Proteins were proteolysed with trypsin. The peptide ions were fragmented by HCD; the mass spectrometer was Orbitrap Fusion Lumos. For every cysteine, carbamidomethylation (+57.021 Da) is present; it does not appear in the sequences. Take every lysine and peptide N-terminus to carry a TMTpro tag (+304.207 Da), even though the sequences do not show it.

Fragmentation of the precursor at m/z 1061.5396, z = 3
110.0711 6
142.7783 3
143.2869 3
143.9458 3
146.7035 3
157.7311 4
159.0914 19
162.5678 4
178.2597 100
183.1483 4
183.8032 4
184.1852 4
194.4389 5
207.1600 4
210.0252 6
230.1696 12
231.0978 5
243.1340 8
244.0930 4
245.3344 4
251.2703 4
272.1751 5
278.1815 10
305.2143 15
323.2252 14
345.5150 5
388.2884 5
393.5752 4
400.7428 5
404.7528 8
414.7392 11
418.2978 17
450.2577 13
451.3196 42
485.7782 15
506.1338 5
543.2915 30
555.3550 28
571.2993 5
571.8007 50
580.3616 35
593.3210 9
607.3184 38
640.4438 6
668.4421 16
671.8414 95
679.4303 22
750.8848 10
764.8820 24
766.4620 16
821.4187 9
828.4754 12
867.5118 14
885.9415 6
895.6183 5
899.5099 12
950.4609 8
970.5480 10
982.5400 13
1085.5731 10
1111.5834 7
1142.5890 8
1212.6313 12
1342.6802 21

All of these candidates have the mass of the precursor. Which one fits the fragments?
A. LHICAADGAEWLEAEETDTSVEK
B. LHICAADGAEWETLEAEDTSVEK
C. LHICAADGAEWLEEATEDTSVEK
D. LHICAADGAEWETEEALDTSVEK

Chosen: C (LHICAADGAEWLEEATEDTSVEK). Count of matched b and y ions: 27 for A, 25 for B, 29 for C and 24 for D.

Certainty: 0.90
Fragment assignments:
* 671.8414 = b10(2+)
* 571.8007 = b8(2+)
* 451.3196 = y1
* 607.3184 = b9(2+)
* 580.3616 = y2
* 543.2915 = b7(2+)
* 555.3550 = b2
* 764.8820 = b11(2+)
* 679.4303 = y3
* 1342.6802 = b10
* 159.0914 = imm. W
* 418.2978 = b1
* 668.4421 = b3
* 766.4620 = y4
* 305.2143 = intact tag
* 485.7782 = b6(2+)
* 867.5118 = y5
* 450.2577 = b5(2+)
* 982.5400 = y6
* 828.4754 = b4
* 899.5099 = b5
* 1212.6313 = y8
* 414.7392 = b4(2+)
* 278.1815 = b2(2+)
* 1085.5731 = b7
* 970.5480 = b6
* 821.4187 = b12(2+)
* 950.4609 = b14(2+)
* 1142.5890 = b8
* 243.1340 = int LE
* 1111.5834 = y7
* 885.9415 = b13(2+)
* 640.4438 = a3
* 110.0711 = imm. H
* 231.0978 = int TE
* 244.0930 = int ADG